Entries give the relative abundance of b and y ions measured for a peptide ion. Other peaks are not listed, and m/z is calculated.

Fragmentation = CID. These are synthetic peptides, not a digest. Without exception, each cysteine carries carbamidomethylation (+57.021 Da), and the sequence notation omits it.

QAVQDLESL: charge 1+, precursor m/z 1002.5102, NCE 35
299.171|29 b3+
348.177|6 y3+
427.230|116 b4+
461.261|24 y4+
542.257|140 b5+
576.288|44 y5+
655.341|327 b6+
704.346|357 y6+
784.384|999 b7+
803.415|169 y7+
871.416|647 b8+
874.452|7 y8+

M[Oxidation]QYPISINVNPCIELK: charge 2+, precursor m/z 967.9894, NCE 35
276.101|27 b2+
389.239|50 y3+
439.165|504 b3+
486.763|6 y8++
502.324|27 y4+
536.217|21 b4+
600.326|5 y10++
649.301|147 b5+
662.354|23 y5+
736.333|75 b6+
748.911|172 y13++
759.407|539 y6+
830.442|441 y14++
849.417|246 b7+
873.450|477 y7+
894.472|47 y15++
972.518|20 y8+
1062.529|152 b9+
1086.561|613 y9+
1176.572|219 b10+
1199.645|197 y10+
1273.625|10 b11+
1286.677|517 y11+
1399.761|35 y12+
1433.655|18 b12+
1496.814|999 y13+
1546.739|82 b13+
1659.877|88 y14+
1675.782|28 b14+
1787.936|2 y15+
1788.866|32 b15+

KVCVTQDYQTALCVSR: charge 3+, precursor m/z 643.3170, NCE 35
228.171|32 b2+
244.138|18 b4++
261.129|28 y4++
262.151|54 y2+
317.671|56 y5++
353.189|5 y6++
361.219|45 y3+
388.201|9 b3+
403.713|92 y7++
416.205|39 b7++
487.270|84 b4+
497.737|56 b8++
521.250|210 y4+
549.274|37 y9++
561.766|135 b9++
588.317|187 b5+
606.788|193 y10++
612.290|292 b10++
634.334|999 y5+
647.808|22 b11++
670.817|29 y11++
704.350|187 b12++
705.371|218 y6+
716.376|70 b6+
721.341|75 y12++
784.366|170 b13++
806.419|247 y7+
831.403|131 b7+
833.900|110 b14++
850.890|107 y14++
877.416|131 b15++
900.424|234 y15++
934.477|77 y8+
994.466|62 b8+
1097.541|15 y9+
1122.525|37 b9+
1212.568|9 y10+
1223.573|5 b10+
1294.610|12 b11+
1340.626|4 y11+
1407.694|3 b12+

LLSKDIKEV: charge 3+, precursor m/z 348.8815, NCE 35
118.086|7 y1+
221.655|5 b4++
227.175|121 b2+
244.658|1 y4++
247.129|6 y2+
279.168|15 b5++
302.171|8 y5++
314.207|2 b3+
335.710|2 b6++
366.219|11 y6++
375.224|19 y3+
399.758|3 b7++
409.735|999 y7++
442.302|2 b4+
464.279|45 b8++
466.277|503 y8++
488.308|18 y4+
557.329|8 b5+
603.335|30 y5+
670.413|1 b6+
731.430|1 y6+
798.508|1 b7+
818.462|1 y7+

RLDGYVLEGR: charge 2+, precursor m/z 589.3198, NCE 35
175.119|19 y1+
232.140|306 y2+
270.192|61 b2+
287.171|27 y5++
303.156|2 b5++
361.183|19 y3+
385.219|671 b3+
397.214|8 y7++
409.232|6 b7++
442.241|24 b4+
474.267|38 y4+
502.264|10 b9++
511.269|8 y9++
573.336|62 y5+
605.304|55 b5+
704.373|180 b6+
736.399|36 y6+
793.420|999 y7+
817.457|204 b7+
908.447|162 y8+
946.499|501 b8+
1003.521|91 b9+
1021.531|157 y9+

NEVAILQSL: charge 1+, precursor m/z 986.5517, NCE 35
343.161|126 b3+
347.193|19 y3+
414.198|237 b4+
460.277|76 y4+
527.282|556 b5+
573.361|128 y5+
640.366|667 b6+
644.398|129 y6+
743.466|117 y7+
768.425|575 b7+
855.457|999 b8+
872.509|20 y8+

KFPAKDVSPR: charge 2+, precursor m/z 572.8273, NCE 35
175.119|22 y1+
272.172|69 y2+
276.171|108 b2+
286.681|3 b5++
287.153|3 y5++
344.195|9 b6++
351.201|27 y6++
359.204|33 y3+
373.223|10 b3+
386.719|52 y7++
435.246|489 y8++
437.245|8 b8++
444.261|107 b4+
458.272|805 y4+
508.780|999 y9++
572.355|7 b5+
687.382|102 b6+
701.394|78 y6+
772.431|30 y7+
786.451|45 b7+
869.484|765 y8+
873.483|23 b8+
970.536|68 b9+
1016.552|71 y9+

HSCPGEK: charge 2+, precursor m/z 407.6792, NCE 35
147.113|125 y1+
225.098|565 b2+
270.105|60 b5++
276.155|129 y2+
295.634|22 y5++
333.177|131 y3+
334.626|90 b6++
385.129|312 b3+
430.230|204 y4+
482.182|31 b4+
539.203|138 b5+
590.260|333 y5+
668.246|422 b6+
677.292|999 y6+

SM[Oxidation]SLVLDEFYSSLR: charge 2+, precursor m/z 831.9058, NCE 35
235.075|10 b2+
288.203|23 y2+
322.107|32 b3+
375.235|83 y3+
435.191|63 b4+
451.224|1 y7++
462.267|221 y4+
534.259|139 b5+
565.280|17 y9++
614.814|4 y10++
625.330|233 y5+
647.343|99 b6+
671.356|3 y11++
714.872|13 y12++
762.370|71 b7+
772.399|212 y6+
788.390|14 y13++
891.413|52 b8+
901.441|199 y7+
1016.468|619 y8+
1038.481|74 b9+
1129.552|999 y9+
1201.545|111 b10+
1228.621|433 y10+
1288.577|60 b11+
1341.705|59 y11+
1375.609|19 b12+
1428.737|170 y12+
1488.693|16 b13+

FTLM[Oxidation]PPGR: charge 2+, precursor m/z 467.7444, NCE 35
175.119|3 y1+
232.140|11 y2+
249.123|110 b2+
287.144|15 y5++
329.193|13 y3+
343.686|544 y6++
362.207|60 b3+
394.210|43 y7++
426.246|999 y4+
509.243|513 b4+
573.281|256 y5+
606.296|4 b5+
686.365|340 y6+
703.348|4 b6+
760.370|6 b7+
787.413|47 y7+

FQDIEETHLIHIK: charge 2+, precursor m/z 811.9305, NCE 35
260.197|203 y2+
276.134|539 b2+
391.161|348 b3+
397.256|401 y3+
431.269|42 y7++
504.245|188 b4+
510.340|211 y4+
557.264|24 b9++
560.311|32 y9++
623.424|381 y5+
674.367|408 y11++
682.336|999 b11++
738.878|812 b12++
760.483|519 y6+
762.330|77 b6+
861.531|337 y7+
863.378|23 b7+
990.573|322 y8+
1000.437|238 b8+
1113.521|401 b9+
1119.616|569 y9+
1226.605|588 b10+
1232.700|197 y10+
1347.727|330 y11+
1363.664|206 b11+
1475.785|52 y12+
1476.748|173 b12+

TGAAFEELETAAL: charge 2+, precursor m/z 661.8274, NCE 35
203.139|155 y2+
230.114|21 b3+
274.176|61 y3+
301.151|25 b4+
375.224|215 y4+
448.219|78 b5+
504.266|303 y5+
577.262|161 b6+
617.350|277 y6+
706.304|142 b7+
746.393|116 y7+
819.388|370 b8+
875.436|98 y8+
948.431|576 b9+
1022.504|63 y9+
1049.479|225 b10+
1093.541|137 y10+
1120.516|999 b11+
1164.578|3 y11+
1191.553|687 b12+
1221.600|2 y12+

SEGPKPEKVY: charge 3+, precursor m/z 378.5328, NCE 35
182.081|9 y1+
205.126|1 y3++
217.082|136 b2+
250.129|4 b5++
269.647|1 y4++
274.103|7 b3+
281.150|5 y2+
298.656|1 b6++
318.174|18 y5++
363.177|5 b7++
371.156|1 b4+
382.221|2 y6++
409.245|1 y3+
427.224|1 b8++
430.747|47 y7++
459.258|999 y8++
499.251|3 b5+
523.779|20 y9++
538.287|1 y4+
596.304|1 b6+
635.340|11 y5+
725.346|1 b7+
763.435|1 y6+